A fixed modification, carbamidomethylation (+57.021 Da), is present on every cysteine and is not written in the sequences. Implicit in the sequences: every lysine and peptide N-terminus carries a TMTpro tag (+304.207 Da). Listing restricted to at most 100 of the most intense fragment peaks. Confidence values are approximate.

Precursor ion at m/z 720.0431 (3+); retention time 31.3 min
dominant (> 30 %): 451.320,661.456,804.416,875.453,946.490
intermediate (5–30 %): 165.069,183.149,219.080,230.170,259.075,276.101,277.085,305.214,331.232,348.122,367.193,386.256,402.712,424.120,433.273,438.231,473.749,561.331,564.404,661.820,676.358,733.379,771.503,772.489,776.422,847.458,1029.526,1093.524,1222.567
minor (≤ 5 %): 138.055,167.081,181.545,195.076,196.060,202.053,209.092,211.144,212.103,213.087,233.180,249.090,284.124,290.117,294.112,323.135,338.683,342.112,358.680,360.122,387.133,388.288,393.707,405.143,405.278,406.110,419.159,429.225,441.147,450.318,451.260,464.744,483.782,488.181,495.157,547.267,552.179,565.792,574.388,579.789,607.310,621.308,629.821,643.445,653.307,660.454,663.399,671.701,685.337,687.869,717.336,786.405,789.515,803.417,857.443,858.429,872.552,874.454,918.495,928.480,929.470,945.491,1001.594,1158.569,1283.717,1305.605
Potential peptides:
#1 QQDGAAAM[Oxidation]EM[Oxidation]QPLK | 99%
Mods: oxidation on M8 and oxidation on M10
Molecular formula: C78[13C]14H154N20[15N]4O30S2
Error: +0.9 ppm
Explained intensity: 71%
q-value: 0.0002
Taxon: Mus musculus
Measured neutral mass: 2157.107 Da
Identified fragments: {"int. PL-CO": 183.149, "int. PL": 211.144, "int. AM[Oxidation]": 219.080, "int. M[Oxidation]E-CO": 249.090, "int. M[Oxidation]E-H2O": 259.075, "int. M[Oxidation]Q": 276.101, "int. M[Oxidation]E": 277.085, "int. AAM[Oxidation]": 290.117, "tag ion": 305.214, "y3 2+": 331.232, "int. AM[Oxidation]E": 348.122, "int. EM[Oxidation]Q-H2O": 387.133, "int. EM[Oxidation]Q": 405.143, "a1": 405.278, "int. M[Oxidation]EM[Oxidation]-H2O": 406.110, "int. AAM[Oxidation]E": 419.159, "int. M[Oxidation]EM[Oxidation]": 424.120, "b1": 433.273, "y1": 451.320, "int. AM[Oxidation]EM[Oxidation]": 495.157, "int. M[Oxidation]EM[Oxidation]Q": 552.179, "b2": 561.331, "y2": 564.404, "y3-H2O": 643.445, "y3": 661.456, "b3": 676.358, "b4": 733.379, "y4-H2O": 771.503, "y4-NH3": 772.489, "a5": 776.422, "b5-H2O": 786.405, "y4": 789.515, "b5": 804.416, "a6": 847.458, "b6-H2O": 857.443, "b6-NH3": 858.429, "y5-CH4SO": 872.552, "b6": 875.453, "a7": 918.495, "b7-H2O": 928.480, "b7-NH3": 929.470, "b7": 946.490, "y6-CH4SO": 1001.594, "b8-CH4SO": 1029.526, "b8": 1093.524, "b9-CH4SO": 1158.569, "b9": 1222.567, "b10-CH4SO": 1305.605}

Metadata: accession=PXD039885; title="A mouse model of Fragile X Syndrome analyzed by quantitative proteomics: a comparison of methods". organism=Mus musculus. Conditions of this sample: material: cerebellum; tmt mix: wild type and Fmr1 knockout. Enzyme: trypsin. Spectra from Orbitrap Eclipse, fragmentation method HCD.